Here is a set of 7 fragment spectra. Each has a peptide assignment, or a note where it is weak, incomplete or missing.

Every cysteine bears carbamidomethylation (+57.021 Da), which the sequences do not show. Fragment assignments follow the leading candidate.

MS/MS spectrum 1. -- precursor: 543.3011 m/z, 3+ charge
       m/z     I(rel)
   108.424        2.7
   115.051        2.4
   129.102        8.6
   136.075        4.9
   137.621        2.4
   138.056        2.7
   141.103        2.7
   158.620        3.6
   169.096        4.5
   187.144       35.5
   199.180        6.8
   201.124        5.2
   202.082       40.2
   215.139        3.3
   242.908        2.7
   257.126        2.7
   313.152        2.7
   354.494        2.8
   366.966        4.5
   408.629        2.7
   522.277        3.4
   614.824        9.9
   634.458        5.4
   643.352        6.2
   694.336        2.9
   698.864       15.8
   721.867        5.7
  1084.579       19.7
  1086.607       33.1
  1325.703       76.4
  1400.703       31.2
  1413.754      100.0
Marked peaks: no ion series assigned
Call: unknown
Neutral mass: 1626.881 Da

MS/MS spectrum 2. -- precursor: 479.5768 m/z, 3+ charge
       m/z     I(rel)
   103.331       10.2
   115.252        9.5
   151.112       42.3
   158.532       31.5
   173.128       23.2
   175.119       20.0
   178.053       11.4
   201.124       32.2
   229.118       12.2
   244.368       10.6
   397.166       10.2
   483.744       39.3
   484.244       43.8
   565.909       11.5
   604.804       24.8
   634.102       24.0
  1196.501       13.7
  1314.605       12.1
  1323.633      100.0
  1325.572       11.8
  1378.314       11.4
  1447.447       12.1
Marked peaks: y1 (175.12), y7(2+) (483.74), y9(2+) (604.80), y10 (1323.63), b2 (229.12), a2 (201.12), y7(2+)+i (484.24)
Call: IDEIPFDFERR
ID confidence: 0.85
Mass error: -0.7 ppm
Explained intensity: 53%
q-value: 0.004
Neutral mass: 1435.709 Da
Order taken from the database: E3-I4, P5-R10

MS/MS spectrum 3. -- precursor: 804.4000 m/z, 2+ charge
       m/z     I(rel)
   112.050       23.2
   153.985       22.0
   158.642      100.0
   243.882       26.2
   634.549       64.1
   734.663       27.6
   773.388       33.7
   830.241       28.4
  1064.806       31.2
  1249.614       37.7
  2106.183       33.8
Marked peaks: no ion series assigned
Call: no confident match
Neutral mass: 1606.785 Da

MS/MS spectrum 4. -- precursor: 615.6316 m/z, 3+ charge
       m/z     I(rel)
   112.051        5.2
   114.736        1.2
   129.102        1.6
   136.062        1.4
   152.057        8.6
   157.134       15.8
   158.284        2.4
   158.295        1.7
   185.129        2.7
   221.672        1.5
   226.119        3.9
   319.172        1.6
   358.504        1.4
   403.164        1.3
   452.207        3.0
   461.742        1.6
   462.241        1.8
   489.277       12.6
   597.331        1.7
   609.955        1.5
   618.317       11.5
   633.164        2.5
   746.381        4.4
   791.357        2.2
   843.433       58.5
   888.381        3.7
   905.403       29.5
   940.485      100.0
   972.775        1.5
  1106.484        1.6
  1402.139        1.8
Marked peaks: no ion series assigned
Call: not identified
Neutral mass: 1843.873 Da

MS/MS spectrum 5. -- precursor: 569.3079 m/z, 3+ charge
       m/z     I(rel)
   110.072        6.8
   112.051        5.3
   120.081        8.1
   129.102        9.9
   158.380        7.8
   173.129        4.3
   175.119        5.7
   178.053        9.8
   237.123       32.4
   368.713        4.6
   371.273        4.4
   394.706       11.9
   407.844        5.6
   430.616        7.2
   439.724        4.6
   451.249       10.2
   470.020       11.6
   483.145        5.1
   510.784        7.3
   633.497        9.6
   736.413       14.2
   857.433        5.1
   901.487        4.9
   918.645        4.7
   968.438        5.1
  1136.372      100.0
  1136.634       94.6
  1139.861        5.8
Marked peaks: no ion series assigned
Call: no peptide assigned
Neutral mass: 1704.902 Da

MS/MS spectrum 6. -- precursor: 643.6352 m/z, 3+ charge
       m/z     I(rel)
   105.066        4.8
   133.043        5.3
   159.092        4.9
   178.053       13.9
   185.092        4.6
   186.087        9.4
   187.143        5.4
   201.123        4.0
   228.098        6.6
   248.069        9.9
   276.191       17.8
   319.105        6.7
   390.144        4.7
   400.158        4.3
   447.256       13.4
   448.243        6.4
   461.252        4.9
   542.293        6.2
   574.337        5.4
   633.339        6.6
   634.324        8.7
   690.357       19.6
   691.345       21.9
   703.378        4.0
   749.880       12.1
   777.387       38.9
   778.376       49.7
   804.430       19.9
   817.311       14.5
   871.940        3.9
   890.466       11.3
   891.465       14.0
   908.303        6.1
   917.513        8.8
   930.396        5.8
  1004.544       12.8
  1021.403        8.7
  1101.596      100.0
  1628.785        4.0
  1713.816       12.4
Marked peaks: no ion series assigned
Call: not identified
Neutral mass: 1927.884 Da

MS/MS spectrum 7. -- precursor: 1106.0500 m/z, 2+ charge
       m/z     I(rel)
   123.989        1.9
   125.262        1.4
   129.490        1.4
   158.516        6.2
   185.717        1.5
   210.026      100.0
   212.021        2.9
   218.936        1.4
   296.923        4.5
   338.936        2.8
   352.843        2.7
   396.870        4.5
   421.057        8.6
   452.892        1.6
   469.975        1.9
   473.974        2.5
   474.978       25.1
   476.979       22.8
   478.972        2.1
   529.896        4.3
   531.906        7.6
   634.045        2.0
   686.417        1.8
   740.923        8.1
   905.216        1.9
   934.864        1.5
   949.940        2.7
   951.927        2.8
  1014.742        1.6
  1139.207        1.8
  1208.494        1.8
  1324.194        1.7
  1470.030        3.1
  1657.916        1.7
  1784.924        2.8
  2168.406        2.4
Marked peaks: no ion series assigned
Call: unidentified
Neutral mass: 2210.085 Da

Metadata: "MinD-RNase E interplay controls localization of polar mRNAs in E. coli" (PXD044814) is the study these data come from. Organism: Escherichia coli. The protease here was trypsin. The spectra were recorded on Q Exactive Plus. Note that fragments of known charge are reported as if singly charged.